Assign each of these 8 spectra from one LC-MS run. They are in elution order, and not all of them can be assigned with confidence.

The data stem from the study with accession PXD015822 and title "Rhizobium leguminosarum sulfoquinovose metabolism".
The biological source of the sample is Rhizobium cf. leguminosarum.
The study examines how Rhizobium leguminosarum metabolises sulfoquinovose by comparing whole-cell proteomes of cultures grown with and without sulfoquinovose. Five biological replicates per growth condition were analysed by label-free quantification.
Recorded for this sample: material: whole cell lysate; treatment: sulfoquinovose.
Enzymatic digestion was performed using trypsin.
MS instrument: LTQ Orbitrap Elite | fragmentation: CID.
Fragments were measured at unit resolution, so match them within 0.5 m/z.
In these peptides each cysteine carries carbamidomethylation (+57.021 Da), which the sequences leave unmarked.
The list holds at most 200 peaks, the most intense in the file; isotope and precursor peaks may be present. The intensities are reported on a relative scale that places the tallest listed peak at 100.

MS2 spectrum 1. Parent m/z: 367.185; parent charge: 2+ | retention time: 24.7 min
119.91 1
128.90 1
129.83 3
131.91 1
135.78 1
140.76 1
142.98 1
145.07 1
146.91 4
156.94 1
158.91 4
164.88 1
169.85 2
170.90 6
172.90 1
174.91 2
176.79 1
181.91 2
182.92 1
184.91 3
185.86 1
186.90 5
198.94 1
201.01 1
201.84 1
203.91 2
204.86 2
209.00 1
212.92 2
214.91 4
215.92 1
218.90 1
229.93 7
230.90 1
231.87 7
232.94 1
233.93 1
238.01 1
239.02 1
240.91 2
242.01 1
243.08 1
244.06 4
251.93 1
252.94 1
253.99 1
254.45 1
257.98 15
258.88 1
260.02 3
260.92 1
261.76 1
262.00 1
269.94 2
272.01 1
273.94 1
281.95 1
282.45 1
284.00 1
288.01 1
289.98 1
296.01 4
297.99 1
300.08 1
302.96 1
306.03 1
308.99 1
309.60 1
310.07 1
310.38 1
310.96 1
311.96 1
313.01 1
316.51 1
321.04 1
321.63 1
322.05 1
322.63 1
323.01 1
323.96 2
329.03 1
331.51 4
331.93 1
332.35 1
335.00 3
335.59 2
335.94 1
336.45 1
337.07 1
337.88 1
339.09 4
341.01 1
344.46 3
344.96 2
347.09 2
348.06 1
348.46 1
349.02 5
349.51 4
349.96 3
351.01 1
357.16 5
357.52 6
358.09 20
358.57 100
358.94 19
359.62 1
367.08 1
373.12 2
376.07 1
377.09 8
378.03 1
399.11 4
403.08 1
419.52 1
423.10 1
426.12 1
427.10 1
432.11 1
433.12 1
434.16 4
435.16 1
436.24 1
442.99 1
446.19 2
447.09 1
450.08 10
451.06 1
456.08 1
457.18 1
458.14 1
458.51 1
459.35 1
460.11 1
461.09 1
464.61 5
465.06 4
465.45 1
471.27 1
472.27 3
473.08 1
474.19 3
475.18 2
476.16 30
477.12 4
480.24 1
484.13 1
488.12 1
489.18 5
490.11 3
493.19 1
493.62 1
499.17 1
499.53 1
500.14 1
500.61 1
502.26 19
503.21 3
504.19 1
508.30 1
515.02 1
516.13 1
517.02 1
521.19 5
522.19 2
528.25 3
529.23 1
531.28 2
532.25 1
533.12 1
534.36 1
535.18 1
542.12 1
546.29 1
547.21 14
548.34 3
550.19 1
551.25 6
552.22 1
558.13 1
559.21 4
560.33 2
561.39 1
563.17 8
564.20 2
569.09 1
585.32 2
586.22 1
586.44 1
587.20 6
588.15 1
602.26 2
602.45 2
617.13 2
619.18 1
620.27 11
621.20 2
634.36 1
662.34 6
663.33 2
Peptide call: not identified

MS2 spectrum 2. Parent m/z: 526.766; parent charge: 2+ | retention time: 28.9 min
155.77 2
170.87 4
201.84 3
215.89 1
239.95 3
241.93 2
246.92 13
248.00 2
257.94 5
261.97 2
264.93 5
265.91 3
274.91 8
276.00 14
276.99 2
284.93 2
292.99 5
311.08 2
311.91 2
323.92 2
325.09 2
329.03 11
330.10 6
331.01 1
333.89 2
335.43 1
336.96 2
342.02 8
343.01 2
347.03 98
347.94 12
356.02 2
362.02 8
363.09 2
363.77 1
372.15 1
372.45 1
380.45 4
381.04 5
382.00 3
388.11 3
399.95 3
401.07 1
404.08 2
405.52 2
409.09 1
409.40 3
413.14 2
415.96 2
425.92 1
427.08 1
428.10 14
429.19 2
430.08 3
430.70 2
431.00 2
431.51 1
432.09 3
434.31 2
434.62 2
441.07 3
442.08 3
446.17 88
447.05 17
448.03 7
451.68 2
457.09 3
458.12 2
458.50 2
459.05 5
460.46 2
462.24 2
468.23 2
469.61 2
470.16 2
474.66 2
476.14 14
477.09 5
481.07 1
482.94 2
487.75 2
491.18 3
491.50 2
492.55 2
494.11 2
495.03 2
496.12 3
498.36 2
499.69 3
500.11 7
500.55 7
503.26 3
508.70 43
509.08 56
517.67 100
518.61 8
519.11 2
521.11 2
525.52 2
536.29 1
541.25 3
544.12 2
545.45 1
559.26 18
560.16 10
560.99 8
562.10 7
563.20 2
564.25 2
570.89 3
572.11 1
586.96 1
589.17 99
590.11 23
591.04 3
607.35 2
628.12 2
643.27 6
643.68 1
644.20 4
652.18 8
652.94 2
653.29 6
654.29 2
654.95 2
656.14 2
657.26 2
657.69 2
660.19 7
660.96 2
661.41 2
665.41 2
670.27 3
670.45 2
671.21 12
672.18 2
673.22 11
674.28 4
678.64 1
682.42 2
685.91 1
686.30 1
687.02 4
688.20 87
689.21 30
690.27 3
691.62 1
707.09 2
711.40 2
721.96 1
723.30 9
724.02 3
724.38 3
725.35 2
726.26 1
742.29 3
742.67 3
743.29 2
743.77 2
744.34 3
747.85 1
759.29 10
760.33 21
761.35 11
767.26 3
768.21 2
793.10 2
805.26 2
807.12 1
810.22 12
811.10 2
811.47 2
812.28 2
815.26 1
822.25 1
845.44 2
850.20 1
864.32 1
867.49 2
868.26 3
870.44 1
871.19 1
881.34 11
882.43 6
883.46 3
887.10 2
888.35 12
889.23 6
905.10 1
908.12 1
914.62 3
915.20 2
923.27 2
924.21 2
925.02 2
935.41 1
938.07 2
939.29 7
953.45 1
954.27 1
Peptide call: EYSNLVAEK (confidence 98%)
Fragment annotation: 274.91 is b2-18, 276.00 is y2, 292.99 is b2, 329.03 is y3-18, 347.03 is y3, 362.02 is b3-18, 363.09 is b3-18 13C, 428.10 is y4-18, 429.19 is y4-18 13C, 446.17 is y4, 447.05 is y4 13C, 476.14 is b4-18, 494.11 is b4, 517.67 is p-18^2, 541.25 is y5-18, 559.26 is y5, 589.17 is b5-18, 673.22 is y6, 674.28 is y6 13C, 688.20 is b6-18, 742.29 is y7-18, 759.29 is b7-18, 760.33 is y7, 761.35 is y7 13C, 888.35 is b8-18

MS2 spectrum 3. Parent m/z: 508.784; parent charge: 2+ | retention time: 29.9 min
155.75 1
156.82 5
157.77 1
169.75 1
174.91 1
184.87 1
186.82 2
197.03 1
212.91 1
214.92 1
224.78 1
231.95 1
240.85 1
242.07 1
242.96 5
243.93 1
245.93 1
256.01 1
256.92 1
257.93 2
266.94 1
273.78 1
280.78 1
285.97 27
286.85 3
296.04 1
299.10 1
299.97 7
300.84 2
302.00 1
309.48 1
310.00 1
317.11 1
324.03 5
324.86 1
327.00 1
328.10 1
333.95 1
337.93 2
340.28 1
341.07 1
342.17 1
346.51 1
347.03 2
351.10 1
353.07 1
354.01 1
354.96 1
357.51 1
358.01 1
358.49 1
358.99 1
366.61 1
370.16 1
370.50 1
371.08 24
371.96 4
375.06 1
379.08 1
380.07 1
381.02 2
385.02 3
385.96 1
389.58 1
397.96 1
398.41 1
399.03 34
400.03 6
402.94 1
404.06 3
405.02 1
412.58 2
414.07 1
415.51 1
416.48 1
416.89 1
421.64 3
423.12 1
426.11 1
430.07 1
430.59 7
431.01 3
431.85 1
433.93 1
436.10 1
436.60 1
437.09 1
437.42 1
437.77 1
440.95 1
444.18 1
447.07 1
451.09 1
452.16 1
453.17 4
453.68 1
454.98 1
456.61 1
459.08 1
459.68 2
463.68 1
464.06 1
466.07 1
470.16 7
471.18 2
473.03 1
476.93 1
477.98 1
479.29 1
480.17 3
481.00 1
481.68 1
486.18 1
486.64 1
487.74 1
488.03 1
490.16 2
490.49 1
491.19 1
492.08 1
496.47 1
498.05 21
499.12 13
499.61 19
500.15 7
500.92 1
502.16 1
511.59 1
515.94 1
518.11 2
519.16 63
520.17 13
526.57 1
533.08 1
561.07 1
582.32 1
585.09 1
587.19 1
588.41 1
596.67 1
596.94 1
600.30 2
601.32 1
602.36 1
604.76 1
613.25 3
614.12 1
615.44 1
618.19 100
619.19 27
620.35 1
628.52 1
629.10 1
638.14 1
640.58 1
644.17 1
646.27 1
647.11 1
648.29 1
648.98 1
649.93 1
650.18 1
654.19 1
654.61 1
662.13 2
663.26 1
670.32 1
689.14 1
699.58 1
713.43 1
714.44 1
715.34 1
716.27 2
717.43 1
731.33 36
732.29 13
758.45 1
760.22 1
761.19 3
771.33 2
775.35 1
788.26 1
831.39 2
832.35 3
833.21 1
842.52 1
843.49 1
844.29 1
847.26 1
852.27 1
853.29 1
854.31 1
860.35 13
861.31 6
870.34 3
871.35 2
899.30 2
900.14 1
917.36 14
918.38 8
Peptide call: AIEALDGTVK (confidence 75%); alternatively something else (confidence 25%)
Fragment annotation: 285.97 is a3, 385.02 is b4, 404.06 is y4, 405.02 is y4 13C, 480.17 is b5-18, 481.00 is b5-18 13C, 498.05 is b5, 499.61 is p-18^2, 519.16 is y5, 520.17 is y5 13C, 613.25 is b6, 614.12 is b6 13C, 832.35 is y8, 833.21 is y8 13C, 870.34 is b9

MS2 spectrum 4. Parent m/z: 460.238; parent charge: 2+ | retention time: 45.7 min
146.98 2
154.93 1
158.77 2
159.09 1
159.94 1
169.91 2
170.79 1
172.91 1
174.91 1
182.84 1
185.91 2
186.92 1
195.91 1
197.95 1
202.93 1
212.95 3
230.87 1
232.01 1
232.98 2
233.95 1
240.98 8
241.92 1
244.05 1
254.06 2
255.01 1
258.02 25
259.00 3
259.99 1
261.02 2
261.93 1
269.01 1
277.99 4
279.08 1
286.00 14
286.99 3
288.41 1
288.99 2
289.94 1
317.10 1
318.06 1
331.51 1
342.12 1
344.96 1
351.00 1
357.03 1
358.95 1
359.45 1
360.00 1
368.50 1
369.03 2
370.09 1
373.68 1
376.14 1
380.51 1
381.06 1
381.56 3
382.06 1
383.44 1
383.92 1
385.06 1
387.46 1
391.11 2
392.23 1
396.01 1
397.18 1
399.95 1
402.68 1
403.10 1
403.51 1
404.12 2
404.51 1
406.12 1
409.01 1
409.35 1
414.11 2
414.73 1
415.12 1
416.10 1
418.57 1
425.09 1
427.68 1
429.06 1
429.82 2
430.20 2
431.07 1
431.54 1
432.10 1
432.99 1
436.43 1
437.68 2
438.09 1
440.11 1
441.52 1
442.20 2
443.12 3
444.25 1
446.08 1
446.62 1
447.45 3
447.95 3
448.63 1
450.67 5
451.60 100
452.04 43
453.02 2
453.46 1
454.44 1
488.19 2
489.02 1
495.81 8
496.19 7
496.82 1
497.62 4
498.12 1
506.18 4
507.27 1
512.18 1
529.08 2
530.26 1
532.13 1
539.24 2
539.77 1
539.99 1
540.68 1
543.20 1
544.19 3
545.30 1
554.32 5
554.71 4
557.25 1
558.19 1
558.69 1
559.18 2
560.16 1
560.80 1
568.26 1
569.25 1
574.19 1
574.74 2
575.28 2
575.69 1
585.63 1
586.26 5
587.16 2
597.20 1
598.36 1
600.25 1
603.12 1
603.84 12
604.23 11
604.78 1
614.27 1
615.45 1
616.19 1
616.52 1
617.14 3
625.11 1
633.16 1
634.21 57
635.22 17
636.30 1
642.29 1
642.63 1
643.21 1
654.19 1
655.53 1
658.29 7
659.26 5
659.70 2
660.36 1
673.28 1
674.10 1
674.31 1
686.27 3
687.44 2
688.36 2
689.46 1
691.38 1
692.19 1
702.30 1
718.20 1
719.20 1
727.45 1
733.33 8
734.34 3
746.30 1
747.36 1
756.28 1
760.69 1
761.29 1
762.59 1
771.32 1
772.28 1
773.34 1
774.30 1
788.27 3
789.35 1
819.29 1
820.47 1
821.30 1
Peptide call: WVQDIMK (confidence 85%); alternatively something else (confidence 15%)
Fragment annotation: 258.02 is a2, 277.99 is y2, 286.00 is b2, 391.11 is y3, 451.60 is p-18^2, 452.04 is p-17^2, 488.19 is y4-18, 489.02 is y4-18 13C, 506.18 is y4, 507.27 is y4 13C, 617.14 is y5-17, 634.21 is y5, 635.22 is y5 13C, 733.33 is y6, 734.34 is y6 13C

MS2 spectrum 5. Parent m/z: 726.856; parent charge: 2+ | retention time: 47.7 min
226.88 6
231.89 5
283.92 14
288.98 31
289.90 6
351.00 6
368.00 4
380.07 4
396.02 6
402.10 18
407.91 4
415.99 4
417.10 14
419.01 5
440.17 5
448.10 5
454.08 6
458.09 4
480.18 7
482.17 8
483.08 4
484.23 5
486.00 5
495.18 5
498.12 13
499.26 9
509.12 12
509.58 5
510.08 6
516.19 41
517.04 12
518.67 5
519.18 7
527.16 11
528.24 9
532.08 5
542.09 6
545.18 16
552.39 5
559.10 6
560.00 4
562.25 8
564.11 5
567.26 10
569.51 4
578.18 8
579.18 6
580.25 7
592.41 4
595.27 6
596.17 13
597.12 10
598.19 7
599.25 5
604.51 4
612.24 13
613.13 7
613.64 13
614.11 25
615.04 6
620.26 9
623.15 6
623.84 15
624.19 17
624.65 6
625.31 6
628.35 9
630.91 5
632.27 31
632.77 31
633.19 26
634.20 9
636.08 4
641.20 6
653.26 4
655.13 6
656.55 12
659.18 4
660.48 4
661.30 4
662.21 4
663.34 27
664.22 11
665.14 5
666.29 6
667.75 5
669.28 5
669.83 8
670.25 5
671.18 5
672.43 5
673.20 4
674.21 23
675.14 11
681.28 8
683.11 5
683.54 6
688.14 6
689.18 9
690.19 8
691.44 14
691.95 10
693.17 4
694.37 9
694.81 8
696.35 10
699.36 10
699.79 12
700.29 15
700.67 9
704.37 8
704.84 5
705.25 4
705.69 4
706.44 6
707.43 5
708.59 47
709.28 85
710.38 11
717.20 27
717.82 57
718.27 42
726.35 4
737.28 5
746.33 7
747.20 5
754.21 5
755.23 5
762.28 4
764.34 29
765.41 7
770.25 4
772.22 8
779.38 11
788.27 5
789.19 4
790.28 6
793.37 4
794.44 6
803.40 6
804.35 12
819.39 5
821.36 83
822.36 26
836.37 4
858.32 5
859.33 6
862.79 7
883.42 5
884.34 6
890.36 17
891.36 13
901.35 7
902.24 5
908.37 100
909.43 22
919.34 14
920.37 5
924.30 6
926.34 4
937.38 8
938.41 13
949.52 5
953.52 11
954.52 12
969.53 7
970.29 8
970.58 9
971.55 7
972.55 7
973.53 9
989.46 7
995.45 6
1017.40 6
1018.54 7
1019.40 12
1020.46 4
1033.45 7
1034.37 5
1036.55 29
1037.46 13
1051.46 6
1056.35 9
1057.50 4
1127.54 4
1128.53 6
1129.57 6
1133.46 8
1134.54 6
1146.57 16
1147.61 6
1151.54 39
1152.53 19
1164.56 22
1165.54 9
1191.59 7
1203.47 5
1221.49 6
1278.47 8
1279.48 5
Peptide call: STIDQSGTFNLGGR (confidence 95%)
Fragment annotation: 288.98 is y3, 417.10 is b4, 516.19 is y5, 517.04 is y5 13C, 527.16 is b5-18, 545.18 is b5, 632.27 is b6, 632.77 is y12^2, 663.34 is y6, 664.22 is y6 13C, 689.18 is b7, 717.82 is p-18^2, 746.33 is y7-18, 764.34 is y7, 765.41 is y7 13C, 790.28 is b8, 803.40 is y8-18, 804.35 is y8-17, 821.36 is y8, 822.36 is y8 13C, 890.36 is y9-18, 908.37 is y9, 909.43 is y9 13C, 919.34 is b9-18, 937.38 is b9, 1019.40 is y10-17, 1020.46 is y10-17 13C, 1033.45 is b10-18, 1036.55 is y10, 1037.46 is y10 13C, 1051.46 is b10, 1133.46 is y11-18, 1146.57 is b11-18, 1147.61 is b11-18 13C, 1151.54 is y11, 1152.53 is y11 13C, 1164.56 is b11, 1165.54 is b11 13C, 1221.49 is b12, 1278.47 is b13, 1279.48 is b13 13C

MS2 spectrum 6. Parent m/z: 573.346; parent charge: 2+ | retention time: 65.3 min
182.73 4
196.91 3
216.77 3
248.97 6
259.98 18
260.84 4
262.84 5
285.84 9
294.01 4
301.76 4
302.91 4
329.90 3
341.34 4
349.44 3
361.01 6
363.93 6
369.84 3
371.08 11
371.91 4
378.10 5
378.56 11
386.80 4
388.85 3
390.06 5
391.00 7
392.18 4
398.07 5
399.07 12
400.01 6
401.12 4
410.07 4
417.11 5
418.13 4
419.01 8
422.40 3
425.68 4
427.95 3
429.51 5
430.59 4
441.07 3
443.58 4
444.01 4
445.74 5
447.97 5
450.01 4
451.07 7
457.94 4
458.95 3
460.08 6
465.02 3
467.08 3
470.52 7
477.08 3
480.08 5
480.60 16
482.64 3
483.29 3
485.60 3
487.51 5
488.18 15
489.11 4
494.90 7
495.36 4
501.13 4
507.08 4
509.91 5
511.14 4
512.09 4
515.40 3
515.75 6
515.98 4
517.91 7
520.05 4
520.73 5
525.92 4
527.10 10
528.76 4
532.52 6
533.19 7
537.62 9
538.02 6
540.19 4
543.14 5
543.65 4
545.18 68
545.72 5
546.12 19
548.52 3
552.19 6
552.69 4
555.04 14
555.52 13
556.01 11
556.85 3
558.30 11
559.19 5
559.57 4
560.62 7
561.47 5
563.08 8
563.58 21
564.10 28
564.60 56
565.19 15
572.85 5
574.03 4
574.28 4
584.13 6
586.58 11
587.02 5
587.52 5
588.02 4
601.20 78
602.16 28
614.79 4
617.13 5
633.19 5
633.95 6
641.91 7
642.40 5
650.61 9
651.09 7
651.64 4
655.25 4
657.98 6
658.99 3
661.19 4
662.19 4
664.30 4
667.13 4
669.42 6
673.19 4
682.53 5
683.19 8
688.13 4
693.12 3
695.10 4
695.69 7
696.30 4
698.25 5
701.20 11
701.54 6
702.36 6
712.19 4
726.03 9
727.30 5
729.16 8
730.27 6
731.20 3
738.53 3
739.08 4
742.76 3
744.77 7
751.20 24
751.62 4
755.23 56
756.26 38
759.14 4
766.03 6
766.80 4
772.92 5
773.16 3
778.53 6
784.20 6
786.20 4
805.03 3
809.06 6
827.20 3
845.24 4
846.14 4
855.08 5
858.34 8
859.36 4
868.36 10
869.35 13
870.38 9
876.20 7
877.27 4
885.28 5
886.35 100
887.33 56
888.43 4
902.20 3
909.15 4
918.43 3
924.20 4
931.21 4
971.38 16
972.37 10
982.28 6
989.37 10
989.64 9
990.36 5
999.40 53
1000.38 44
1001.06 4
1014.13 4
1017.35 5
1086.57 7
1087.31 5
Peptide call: RLFALPGMIK (confidence 98%)
Fragment annotation: 259.98 is y2, 399.07 is b3-18, 417.11 is b3, 488.18 is b4, 489.11 is b4 13C, 527.10 is y5-18, 545.18 is y5, 564.60 is p-18^2, 601.20 is b5, 602.16 is b5 13C, 698.25 is b6, 729.16 is y7, 755.23 is b7, 868.36 is b8-18, 869.35 is b8-17, 870.38 is b8-17 13C, 886.35 is b8, 887.33 is b8 13C, 971.38 is a9 or y9-18, 989.37 is y9, 999.40 is b9

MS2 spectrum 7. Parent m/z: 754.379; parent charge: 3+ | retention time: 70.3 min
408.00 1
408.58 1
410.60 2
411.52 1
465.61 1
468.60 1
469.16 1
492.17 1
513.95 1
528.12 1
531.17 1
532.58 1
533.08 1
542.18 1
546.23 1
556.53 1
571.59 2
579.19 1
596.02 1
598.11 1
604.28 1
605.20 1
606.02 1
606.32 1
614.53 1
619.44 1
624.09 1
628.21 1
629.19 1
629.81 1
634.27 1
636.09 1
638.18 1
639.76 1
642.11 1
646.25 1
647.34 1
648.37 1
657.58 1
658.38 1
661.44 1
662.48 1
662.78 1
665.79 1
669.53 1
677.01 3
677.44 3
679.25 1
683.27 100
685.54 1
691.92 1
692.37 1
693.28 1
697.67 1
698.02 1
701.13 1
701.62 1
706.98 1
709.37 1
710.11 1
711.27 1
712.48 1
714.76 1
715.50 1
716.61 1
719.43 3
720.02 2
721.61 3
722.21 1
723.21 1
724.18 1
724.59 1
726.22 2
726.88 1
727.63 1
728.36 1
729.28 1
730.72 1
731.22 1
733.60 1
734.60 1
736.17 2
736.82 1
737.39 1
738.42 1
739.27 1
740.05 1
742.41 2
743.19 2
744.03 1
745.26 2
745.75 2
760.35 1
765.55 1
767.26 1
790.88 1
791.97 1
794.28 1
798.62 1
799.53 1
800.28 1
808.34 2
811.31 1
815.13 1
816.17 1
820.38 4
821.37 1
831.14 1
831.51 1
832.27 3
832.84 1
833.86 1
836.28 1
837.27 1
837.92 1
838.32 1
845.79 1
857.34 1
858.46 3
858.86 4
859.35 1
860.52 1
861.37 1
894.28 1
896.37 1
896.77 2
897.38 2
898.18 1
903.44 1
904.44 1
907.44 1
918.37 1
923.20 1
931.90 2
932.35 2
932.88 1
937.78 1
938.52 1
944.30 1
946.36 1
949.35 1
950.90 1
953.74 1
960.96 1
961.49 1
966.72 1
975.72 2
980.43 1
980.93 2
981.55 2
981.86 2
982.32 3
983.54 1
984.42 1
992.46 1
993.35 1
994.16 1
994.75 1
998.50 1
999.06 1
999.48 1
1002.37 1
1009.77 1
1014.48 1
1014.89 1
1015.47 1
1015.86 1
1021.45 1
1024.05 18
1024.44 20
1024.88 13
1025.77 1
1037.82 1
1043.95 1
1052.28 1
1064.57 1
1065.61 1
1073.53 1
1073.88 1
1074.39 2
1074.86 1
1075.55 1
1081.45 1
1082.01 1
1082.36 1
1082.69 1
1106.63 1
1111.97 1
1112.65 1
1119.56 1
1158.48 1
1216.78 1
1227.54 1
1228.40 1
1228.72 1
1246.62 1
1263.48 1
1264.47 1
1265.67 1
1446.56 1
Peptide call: VDPSFTYLQVQYPGPDHVAK (confidence 90%)
Fragment annotation: 683.27 is y18^3, 808.34 is y14^2, 820.38 is y8, 821.37 is y8 13C, 858.86 is y15^2, 932.35 is y16^2, 975.72 is y17^2, 1024.44 is y18^2

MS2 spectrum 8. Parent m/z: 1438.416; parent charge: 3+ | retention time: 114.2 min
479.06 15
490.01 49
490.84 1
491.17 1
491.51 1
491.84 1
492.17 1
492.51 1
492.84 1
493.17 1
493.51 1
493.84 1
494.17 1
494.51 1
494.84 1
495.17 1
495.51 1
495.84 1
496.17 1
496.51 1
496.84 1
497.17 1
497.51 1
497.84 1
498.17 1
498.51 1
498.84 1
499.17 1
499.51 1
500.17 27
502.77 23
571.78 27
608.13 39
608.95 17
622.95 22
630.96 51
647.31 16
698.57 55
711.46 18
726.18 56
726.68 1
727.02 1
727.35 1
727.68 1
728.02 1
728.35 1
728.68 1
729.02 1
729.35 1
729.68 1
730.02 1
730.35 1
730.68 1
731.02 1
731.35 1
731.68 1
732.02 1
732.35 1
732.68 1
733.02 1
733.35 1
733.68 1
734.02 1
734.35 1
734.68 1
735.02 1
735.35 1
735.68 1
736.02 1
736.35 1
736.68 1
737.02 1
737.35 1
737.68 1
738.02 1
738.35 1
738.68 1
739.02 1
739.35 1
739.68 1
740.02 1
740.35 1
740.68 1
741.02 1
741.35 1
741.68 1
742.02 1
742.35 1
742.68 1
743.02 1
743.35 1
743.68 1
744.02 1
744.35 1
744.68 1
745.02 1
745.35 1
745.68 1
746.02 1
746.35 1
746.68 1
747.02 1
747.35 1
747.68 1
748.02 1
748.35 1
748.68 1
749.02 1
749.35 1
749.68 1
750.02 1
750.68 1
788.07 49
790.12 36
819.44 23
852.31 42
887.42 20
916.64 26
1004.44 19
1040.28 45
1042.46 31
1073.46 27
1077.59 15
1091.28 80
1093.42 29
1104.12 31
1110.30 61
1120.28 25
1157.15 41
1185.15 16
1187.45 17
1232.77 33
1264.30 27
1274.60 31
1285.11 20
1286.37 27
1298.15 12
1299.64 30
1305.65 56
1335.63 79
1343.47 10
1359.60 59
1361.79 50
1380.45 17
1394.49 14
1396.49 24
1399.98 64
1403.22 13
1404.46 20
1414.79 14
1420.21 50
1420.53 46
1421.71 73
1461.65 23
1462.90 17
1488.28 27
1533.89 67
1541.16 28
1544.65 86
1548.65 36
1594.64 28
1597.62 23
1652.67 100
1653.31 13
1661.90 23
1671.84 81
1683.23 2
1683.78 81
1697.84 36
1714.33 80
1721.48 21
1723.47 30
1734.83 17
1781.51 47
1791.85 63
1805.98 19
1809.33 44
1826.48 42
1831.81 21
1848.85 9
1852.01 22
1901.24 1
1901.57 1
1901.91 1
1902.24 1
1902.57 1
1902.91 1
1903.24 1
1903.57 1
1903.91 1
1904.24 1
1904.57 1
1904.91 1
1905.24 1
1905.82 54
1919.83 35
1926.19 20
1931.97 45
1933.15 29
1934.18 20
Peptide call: not identified